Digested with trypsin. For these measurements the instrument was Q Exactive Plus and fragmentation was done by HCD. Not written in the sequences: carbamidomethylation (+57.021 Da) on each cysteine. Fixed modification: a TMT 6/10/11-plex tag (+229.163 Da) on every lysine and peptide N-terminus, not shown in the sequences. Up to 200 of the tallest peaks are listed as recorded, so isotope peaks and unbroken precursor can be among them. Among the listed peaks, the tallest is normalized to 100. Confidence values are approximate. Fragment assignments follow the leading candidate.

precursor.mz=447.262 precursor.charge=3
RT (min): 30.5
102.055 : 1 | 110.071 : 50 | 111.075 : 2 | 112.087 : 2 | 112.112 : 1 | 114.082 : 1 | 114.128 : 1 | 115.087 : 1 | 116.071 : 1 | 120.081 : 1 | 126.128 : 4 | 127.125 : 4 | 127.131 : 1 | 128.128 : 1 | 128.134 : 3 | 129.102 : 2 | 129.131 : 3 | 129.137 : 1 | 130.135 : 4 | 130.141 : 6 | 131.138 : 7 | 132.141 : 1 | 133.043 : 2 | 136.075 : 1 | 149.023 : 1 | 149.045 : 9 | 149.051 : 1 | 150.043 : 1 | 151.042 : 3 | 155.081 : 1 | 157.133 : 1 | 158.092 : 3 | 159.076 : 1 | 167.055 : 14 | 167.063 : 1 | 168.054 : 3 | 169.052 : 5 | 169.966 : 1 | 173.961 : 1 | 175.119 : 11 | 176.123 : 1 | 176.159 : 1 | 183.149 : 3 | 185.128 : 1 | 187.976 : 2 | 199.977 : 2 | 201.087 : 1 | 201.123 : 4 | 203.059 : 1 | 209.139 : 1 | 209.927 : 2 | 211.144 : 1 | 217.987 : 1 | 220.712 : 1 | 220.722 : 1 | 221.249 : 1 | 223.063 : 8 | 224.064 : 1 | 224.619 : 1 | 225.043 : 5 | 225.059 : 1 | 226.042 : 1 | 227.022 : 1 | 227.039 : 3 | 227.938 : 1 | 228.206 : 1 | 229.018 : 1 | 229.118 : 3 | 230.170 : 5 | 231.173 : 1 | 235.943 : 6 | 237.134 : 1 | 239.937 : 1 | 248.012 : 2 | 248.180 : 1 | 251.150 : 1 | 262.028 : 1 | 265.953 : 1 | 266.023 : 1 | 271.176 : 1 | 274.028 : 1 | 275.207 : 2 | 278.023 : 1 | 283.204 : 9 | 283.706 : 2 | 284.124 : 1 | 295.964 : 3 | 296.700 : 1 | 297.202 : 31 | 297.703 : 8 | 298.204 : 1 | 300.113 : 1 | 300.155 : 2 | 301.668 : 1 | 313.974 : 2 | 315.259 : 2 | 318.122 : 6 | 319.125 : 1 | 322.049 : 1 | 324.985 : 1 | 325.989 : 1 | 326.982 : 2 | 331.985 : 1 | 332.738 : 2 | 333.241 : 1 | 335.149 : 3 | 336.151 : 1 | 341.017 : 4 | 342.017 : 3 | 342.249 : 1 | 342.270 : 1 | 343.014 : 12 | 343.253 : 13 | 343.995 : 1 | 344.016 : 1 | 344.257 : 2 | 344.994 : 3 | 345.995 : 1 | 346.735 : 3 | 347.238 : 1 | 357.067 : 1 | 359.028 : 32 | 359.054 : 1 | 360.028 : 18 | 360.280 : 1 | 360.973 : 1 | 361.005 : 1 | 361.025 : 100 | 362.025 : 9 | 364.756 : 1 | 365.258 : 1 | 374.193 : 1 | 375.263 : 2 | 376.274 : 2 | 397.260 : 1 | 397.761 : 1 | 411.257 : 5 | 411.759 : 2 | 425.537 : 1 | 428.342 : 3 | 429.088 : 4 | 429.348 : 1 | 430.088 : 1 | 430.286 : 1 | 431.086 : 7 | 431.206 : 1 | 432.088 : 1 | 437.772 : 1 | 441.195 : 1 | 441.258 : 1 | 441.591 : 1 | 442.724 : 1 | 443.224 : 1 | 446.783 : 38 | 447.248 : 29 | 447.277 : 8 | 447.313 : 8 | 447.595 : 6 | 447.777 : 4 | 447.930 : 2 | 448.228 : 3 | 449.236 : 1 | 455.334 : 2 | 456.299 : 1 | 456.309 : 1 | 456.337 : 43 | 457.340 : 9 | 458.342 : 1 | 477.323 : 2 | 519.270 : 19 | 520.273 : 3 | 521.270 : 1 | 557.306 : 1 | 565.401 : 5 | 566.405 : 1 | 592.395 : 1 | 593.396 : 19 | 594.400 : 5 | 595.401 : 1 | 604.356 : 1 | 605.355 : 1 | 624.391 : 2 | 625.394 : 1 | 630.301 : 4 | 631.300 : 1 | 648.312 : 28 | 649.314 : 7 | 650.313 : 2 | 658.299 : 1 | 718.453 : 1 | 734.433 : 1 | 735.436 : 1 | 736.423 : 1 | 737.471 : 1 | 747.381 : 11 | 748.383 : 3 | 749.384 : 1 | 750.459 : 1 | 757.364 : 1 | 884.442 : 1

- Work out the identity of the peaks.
  imm. E: 102.055
imm. H: 110.071
imm. H 13C: 111.075
imm. R-NH3: 112.087
tag reporter: 126.128
tag reporter: 127.125
tag reporter: 127.131
tag reporter: 128.128
tag reporter: 128.134
tag reporter: 129.131
tag reporter: 129.137
tag reporter: 130.135
tag reporter: 130.141
tag reporter: 131.138
tag reporter 13C: 132.141
imm. C(cam): 133.043
AI-CO internal: 157.133
y1-NH3: 158.092
y1: 175.119
y1 13C: 176.123
AI internal: 185.128
EA internal: 201.087
VE-CO internal: 201.123
HV-CO internal: 209.139
y3^2+: 224.619
VE internal: 229.118
tag ion: 230.170
tag ion 13C: 231.173
HV internal: 237.134
LH internal: 251.150
b3^2+: 297.202
b3^2+ 13C: 297.703
b3^2+ 13C2: 298.204
VEA internal: 300.155
a1: 315.259
y2-NH3: 318.122
y2-NH3 13C: 319.125
y2: 335.149
y2 13C: 336.151
b1: 343.253
b1 13C: 344.257
b4^2+: 346.735
b4^2+ 13C: 347.238
y6^2+: 374.193
b5^2+: 411.257
b5^2+ 13C: 411.759
a2: 428.342
a2 13C: 429.348
y3-NH3: 431.206
b6-H2O^2+: 437.772
precursor-H2O^3+: 441.258
precursor-H2O^3+ 13C: 441.591
y7^2+: 442.724
y7^2+ 13C: 443.224
b2: 456.337
b2 13C: 457.340
b2 13C2: 458.342
y4: 519.270
y4 13C: 520.273
a3: 565.401
a3 13C: 566.405
b3: 593.396
b3 13C: 594.400
b3 13C2: 595.401
y5-H2O: 630.301
y5-H2O 13C: 631.300
y5: 648.312
y5 13C: 649.314
y5 13C2: 650.313
y6: 747.381
y6 13C: 748.383
y6 13C2: 749.384
y7: 884.442

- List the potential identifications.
  LLHVEAICR (firm, 99%)

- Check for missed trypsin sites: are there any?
  No missed sites.

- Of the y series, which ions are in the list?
  y1, y2, y3, y4, y5, y6 and y7.